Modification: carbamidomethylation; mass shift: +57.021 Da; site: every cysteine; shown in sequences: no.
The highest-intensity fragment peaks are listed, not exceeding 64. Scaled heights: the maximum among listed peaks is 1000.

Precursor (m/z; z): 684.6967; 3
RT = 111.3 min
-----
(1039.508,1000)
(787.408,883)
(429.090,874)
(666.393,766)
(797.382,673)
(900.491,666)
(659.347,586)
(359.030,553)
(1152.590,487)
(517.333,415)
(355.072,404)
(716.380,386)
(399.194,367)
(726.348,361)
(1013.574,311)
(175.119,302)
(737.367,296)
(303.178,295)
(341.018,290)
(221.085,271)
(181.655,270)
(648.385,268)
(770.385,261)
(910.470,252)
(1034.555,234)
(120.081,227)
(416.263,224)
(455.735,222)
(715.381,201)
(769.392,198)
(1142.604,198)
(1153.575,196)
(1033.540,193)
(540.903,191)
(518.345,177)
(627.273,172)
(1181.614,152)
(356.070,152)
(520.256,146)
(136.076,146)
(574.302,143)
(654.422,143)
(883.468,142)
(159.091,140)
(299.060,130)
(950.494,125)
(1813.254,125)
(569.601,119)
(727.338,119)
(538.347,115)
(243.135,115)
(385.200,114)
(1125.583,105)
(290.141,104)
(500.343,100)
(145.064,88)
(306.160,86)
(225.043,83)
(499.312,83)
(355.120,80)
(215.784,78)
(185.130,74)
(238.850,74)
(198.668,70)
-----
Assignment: RDPEEVALELLQNELGAR
Assignment confidence: 99%
Close rivals: none in contention
Modifications: none; Chemical formula: C87H146N26O31; Theoretical neutral mass: 2051.0647 Da; Explained intensity: 47%; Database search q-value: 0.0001; Protein's organism: Mycobacterium tuberculosis; Precursor neutral mass: 2051.068 Da
Assignments:
175.119: y1
185.130: internal-AL
243.135: internal-LE
303.178: y3
385.200: y7-H2O(2+)
399.194: b7(2+)
416.263: y4
455.735: b8(2+)
520.256: b9(2+)
627.273: b5
659.347: y6
726.348: b6
769.392: y7-H2O
770.385: y7-NH3
787.408: y7
797.382: b7
883.468: y8-NH3
900.491: y8
910.470: b8
1013.574: y9
1039.508: b9
1125.583: y10-NH3
1152.590: b10

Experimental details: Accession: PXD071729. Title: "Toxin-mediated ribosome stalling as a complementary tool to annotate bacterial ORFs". The sample was sourced from Mycobacterium tuberculosis H37Rv. The digesting enzyme was trypsin. Acquisition was done on Orbitrap Eclipse.